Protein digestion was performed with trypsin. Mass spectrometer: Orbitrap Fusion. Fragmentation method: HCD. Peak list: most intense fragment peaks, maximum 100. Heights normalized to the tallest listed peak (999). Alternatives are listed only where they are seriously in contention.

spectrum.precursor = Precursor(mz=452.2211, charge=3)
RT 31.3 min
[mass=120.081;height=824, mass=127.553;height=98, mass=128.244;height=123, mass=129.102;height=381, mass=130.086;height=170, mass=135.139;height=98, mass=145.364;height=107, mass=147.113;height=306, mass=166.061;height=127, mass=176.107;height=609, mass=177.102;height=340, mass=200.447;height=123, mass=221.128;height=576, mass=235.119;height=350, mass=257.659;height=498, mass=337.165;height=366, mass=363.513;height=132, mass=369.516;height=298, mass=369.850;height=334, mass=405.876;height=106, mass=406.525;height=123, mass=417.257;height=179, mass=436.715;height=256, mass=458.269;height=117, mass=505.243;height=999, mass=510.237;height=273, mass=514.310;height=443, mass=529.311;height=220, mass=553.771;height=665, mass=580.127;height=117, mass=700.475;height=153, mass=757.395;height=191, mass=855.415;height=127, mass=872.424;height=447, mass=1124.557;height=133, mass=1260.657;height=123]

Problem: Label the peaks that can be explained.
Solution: y4+ at 417.257; y5+ +P at 514.310; y5++ at 257.659; y7+ +NE at 757.395; y8+ +D at 872.424; y8++ at 436.715; y9++ +H at 505.243; y9+++ at 337.165; y10++ +P at 553.771; y10+++ at 369.516; a2+ at 221.128; internal PH at 235.119; immonium F at 120.081; y10+++ 13C at 369.850

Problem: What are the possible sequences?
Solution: FTPHDNEPGKGR
Confidence: 99%